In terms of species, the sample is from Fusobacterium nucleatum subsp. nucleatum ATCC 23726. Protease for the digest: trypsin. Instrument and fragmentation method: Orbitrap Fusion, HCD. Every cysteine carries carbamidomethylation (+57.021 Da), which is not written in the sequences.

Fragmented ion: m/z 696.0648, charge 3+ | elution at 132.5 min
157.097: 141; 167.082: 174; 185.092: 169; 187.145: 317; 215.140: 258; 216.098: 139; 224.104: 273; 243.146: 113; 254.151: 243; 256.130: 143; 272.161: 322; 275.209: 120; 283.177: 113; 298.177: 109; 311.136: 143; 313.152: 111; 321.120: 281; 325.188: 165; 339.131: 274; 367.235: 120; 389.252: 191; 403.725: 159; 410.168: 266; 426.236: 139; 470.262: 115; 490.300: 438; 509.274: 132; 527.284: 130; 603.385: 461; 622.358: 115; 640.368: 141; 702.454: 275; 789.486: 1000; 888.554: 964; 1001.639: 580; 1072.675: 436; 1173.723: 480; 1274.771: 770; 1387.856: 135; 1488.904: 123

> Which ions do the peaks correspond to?
y2	275.21
y3	389.25
y4	490.30
y5	603.39
y6	702.45
y7	789.49
y8	888.55
y9	1001.64
y10	1072.68
y11	1173.72
y12	1274.77
y13	1387.86
y14	1488.90
b4-H2O	339.13
b5-H2O	410.17
internal PS-CO	157.10
internal PS-H2O	167.08
internal PS	185.09
internal IT-CO	187.15
internal IT	215.14
internal TN	216.10
internal NK	243.15
internal GIT-H2O	254.15
internal PSA	256.13
internal GIT	272.16
internal GPSA	313.15
internal PSAGI	426.24
internal PSAGIT	527.28

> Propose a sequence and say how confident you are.
DGPSAGITITTAIVSVLTNKK, almost certain

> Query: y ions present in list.
y2, y3, y4, y5, y6, y7, y8, y9, y10, y11, y12, y13 and y14.

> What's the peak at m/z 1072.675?
m/z 1072.675 = y10; the last 10 residues (AIVSVLTNKK), charge 1+.

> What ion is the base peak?
The identity of the m/z 789.486 peak is y7: the last 7 residues (SVLTNKK), charge 1+.